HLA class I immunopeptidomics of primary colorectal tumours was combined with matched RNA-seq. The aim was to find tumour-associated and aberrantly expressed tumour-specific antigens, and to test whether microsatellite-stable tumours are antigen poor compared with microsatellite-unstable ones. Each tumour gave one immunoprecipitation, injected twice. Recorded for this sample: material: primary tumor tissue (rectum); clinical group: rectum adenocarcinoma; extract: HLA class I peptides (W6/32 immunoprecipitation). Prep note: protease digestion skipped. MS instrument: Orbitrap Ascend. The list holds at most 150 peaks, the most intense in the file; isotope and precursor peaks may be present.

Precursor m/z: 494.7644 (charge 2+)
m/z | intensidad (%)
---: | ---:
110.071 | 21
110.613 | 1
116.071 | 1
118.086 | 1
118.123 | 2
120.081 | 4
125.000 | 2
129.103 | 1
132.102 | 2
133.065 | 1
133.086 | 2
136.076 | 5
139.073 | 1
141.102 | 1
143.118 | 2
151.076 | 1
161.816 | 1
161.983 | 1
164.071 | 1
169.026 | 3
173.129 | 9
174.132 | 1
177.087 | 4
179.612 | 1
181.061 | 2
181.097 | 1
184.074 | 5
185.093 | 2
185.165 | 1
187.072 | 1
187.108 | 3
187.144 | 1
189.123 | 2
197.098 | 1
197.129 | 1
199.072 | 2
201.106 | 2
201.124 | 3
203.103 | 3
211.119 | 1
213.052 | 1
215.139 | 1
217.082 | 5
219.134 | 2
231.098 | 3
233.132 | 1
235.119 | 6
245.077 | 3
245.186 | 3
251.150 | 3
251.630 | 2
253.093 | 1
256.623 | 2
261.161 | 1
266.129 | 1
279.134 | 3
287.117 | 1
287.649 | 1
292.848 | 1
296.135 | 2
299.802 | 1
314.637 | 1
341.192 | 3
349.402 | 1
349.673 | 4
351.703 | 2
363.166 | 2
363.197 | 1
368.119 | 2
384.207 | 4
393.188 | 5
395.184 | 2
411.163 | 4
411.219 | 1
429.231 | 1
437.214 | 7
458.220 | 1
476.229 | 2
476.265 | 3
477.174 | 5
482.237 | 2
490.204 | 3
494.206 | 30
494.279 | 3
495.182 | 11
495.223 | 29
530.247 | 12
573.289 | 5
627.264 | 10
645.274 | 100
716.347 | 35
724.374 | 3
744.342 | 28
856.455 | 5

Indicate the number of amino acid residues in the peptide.
9 amino acid residues.

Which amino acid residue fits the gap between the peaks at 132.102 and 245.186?
They sit 113.084 apart, and that matches leucine or isoleucine (L/I) (residue mass 113.084).

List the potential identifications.
HPSAHDVIL (0.99)

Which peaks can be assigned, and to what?
110.071 [Imm-H], 132.102 [y1], 185.093 [internal PS], 197.098 [b4++], 235.119 [b2], 245.186 [y2], 253.093 [internal HD], 256.623 [b5-H2O++], 296.135 [internal SAH], 393.188 [b4], 411.163 [internal SAHD], 530.247 [b5], 627.264 [b6-H2O], 645.274 [b6], 716.347 [a7], 744.342 [b7]

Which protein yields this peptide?
Laminin subunit gamma-2 (LAMC2, Q13753), residues 281 to 289.

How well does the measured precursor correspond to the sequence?
theoretical_mz=494.7642; error=+0.5 ppm.

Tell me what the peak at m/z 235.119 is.
m/z 235.119 represents b2, namely the first 2 residues (HP), charge 1+.